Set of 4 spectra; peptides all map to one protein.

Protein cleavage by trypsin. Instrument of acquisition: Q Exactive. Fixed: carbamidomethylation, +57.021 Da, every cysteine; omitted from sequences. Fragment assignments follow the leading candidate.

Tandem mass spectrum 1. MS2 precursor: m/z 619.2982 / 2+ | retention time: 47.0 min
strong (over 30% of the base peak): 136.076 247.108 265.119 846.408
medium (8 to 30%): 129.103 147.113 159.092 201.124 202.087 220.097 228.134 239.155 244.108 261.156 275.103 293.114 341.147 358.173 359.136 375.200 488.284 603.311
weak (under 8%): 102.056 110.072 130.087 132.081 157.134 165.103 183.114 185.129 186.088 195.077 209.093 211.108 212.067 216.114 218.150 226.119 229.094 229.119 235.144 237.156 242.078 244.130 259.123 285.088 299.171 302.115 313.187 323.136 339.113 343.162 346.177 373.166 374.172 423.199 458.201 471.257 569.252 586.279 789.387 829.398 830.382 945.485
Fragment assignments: 147.11 -> y1 +K, 261.16 -> y2 +N, 375.20 -> y3 +N, 488.28 -> y4 +L, 603.31 -> y5 +D, 789.39 -> y6 +W, 846.41 -> y7 +G, 945.49 -> y8 +V, 293.11 -> b2 +EY, 129.10 -> y1-H2O, 130.09 -> y1-NH3, 244.13 -> y2-NH3, 358.17 -> y3-NH3, 471.26 -> y4-NH3, 586.28 -> y5-NH3, 275.10 -> b2-H2O, 374.17 -> b3-H2O, 102.06 -> a1, 265.12 -> a2, 201.12 -> DL-CO internal, 216.11 -> GW-CO internal, 228.13 -> LN internal, 229.09 -> NN internal, 229.12 -> DL internal, 244.11 -> GW internal, 302.12 -> WD internal, 343.16 -> DLN internal, 359.14 -> GWD internal, 458.20 -> VGWD internal, 136.08 -> imm(Y), 159.09 -> imm(W)
Proposed peptides:
* EYVGWDLNNK | near certain, 99%

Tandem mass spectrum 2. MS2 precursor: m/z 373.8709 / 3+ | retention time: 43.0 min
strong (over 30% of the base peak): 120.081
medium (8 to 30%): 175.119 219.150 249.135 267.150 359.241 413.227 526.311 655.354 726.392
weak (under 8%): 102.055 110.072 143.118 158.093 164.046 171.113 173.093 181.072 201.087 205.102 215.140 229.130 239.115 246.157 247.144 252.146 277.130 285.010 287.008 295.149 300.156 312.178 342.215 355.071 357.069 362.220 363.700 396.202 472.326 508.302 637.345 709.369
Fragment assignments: 175.12 -> y1 +R, 312.18 -> y2 +H, 413.23 -> y3 +T, 526.31 -> y4 +L, 655.35 -> y5 +E, 726.39 -> y6 +A, 363.70 -> y6^2+, 295.15 -> b2 +FF, 158.09 -> y1-NH3, 396.20 -> y3-NH3, 508.30 -> y4-H2O, 637.35 -> y5-H2O, 709.37 -> y6-NH3, 267.15 -> a2, 143.12 -> VA-CO internal, 171.11 -> VA internal, 173.09 -> AE-CO internal, 201.09 -> AE internal, 215.14 -> LT internal, 219.15 -> FV-CO internal, 239.12 -> TH internal, 247.14 -> FV internal, 300.16 -> VAE internal, 102.06 -> imm(E), 110.07 -> imm(H), 120.08 -> imm(F)
Proposed peptides:
* FFVAELTHR | near certain, 99%

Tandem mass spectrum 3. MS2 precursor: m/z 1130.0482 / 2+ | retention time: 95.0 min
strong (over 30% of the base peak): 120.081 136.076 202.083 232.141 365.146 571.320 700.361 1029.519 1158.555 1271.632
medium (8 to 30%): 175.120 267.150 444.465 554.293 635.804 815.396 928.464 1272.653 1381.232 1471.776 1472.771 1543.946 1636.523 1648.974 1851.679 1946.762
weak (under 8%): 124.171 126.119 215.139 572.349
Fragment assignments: 175.12 -> y1 +R, 232.14 -> y2 +G, 571.32 -> y5 +PLE, 700.36 -> y6 +E, 815.40 -> y7 +D, 928.46 -> y8 +L, 1029.52 -> y9 +T, 1158.56 -> y10 +E, 1271.63 -> y11 +L, 1471.78 -> y13 +SI, 202.08 -> b2 +SN, 365.15 -> b3 +Y, 554.29 -> y5-NH3, 215.14 -> TL internal, 120.08 -> imm(F), 136.08 -> imm(Y), 1472.77 -> y13 isotope
Proposed peptides:
* SNYFFESILETLDEPLEGR | near certain, 99%

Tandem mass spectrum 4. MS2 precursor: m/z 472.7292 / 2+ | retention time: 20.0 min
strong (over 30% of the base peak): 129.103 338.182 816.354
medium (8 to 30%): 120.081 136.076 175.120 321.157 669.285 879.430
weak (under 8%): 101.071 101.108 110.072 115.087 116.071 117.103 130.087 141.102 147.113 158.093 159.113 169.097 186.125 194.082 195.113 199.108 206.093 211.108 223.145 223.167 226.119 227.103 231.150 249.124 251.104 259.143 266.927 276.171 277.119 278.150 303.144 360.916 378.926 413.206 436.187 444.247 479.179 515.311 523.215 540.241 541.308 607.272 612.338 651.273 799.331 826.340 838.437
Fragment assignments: 175.12 -> y1 +R, 338.18 -> y2 +Y, 540.24 -> y4 +SD, 669.29 -> y5 +E, 816.35 -> y6 +F, 276.17 -> b2 +KF, 607.27 -> b5 +ESD, 158.09 -> y1-NH3, 321.16 -> y2-NH3, 436.19 -> y3-NH3, 523.22 -> y4-NH3, 651.27 -> y5-H2O, 799.33 -> y6-NH3, 259.14 -> b2-NH3, 101.11 -> a1, 249.12 -> FE-CO internal, 277.12 -> FE internal, 479.18 -> FESD internal, 120.08 -> imm(F), 136.08 -> imm(Y)
Proposed peptides:
* KFESDYR | near certain, 99%

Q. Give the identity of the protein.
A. Aminopeptidase (HMPREF9195_01601, A0AA87NSB9, Treponema medium).

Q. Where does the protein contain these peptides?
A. KFESDYR (10-16), SNYFFESILETLDEPLEGR (106-124), FFVAELTHR (169-177), EYVGWDLNNK (249-258).

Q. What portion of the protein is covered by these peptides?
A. Residues covered: 45; residues in the protein: 444; coverage: 10%.